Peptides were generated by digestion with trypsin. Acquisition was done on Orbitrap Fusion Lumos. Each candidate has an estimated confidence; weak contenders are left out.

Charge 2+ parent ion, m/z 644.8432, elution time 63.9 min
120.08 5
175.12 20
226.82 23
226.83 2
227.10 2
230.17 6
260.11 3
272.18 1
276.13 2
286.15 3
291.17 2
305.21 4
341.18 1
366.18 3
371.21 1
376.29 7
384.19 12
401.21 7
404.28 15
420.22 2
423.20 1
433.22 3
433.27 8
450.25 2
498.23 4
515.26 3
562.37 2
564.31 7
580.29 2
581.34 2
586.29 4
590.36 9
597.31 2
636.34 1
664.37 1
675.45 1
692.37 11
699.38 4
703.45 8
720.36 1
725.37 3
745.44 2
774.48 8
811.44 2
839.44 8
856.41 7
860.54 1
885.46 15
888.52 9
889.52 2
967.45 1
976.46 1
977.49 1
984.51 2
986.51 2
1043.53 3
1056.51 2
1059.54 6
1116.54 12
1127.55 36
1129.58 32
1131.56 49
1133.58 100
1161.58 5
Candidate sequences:
  [+304.2071]-QMQFFGAR 99%
Modifications: a TMTpro tag on the N-terminus
Elemental formula: C52[13C]7H90N14[15N]2O14S
Bond coverage: 7 of 7
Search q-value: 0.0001
Precursor neutral mass: 1287.672 Da
Order taken from the database: none
Peak identities: 120.08: imm. F; 175.12: y(1); 286.15: y(3)-NH3; 305.21: intact tag; 433.22: y(4)-NH3; 433.27: b(1); 450.25: y(4); 564.31: b(2); 580.29: y(5)-NH3; 597.31: y(5); 636.34: p-NH3(2+); 664.37: a(3); 692.37: b(3); 725.37: y(6); 811.44: a(4); 839.44: b(4); 856.41: y(7); 986.51: b(5); 1043.53: b(6)
Likely also present: [+304.2071]-VWLANPER (2+), giving 401.21: y(3); 515.26: y(4); 586.29: y(5); 590.36: b(2); 699.38: y(6); 703.45: b(3); 774.48: b(4); 885.46: y(7); 888.52: b(5)